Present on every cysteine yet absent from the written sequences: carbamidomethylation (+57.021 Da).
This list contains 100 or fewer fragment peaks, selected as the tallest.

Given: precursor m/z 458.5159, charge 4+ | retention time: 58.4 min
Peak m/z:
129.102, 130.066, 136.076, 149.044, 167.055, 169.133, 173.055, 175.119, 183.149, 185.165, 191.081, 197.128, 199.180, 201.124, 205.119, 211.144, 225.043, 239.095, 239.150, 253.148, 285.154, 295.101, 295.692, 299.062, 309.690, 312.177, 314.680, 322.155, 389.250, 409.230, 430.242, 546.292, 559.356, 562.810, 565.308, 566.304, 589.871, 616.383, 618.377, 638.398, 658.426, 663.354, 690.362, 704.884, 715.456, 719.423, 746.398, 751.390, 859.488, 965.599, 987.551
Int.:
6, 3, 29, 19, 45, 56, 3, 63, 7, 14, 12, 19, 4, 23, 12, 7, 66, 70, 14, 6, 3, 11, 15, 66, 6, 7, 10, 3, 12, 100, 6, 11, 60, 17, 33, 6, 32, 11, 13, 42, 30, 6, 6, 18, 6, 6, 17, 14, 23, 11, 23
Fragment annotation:
- 175.119: y1 +R
- 312.177: y2 +H
- 409.230: y3 +P
- 205.119: y3++
- 546.292: y4 +H
- 746.398: y6 +SL
- 859.488: y7 +L
- 430.242: y7++
- 987.551: y8 +Q
- 562.810: y9++ +H
- 704.884: y12++ +GNL
- 211.144: b2 +LP
- 183.149: a2
- 285.154: int(IGN)
Leading candidate: LPVIGNLHQLSLHPHR (confidence 0.95)
Modifications: none; Calculated monoisotopic mass: 1830.0377 Da; Mass error: -1.7 ppm; Share of listed intensity explained: 28%; Bond coverage: 10 of 15; Precursor neutral mass: 1830.034 Da; Stretches of unproven order: L1-P2, V3-I4, G5-L7, S11-L12

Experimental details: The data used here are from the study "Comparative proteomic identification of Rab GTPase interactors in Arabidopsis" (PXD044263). Sample from Arabidopsis thaliana. Sample conditions: strain: Col-0; material: roots; treatment: naphthyl acetic acid; dose: 5 µM; time: 3 days after treatment (17 days growth); medium: 0.3x Murashige and Skoog, 1% sucrose, liquid; extract: anti-GFP co-immunoprecipitation of crosslinked microsomes. The enzyme used for digestion was trypsin. Instrument = Q Exactive.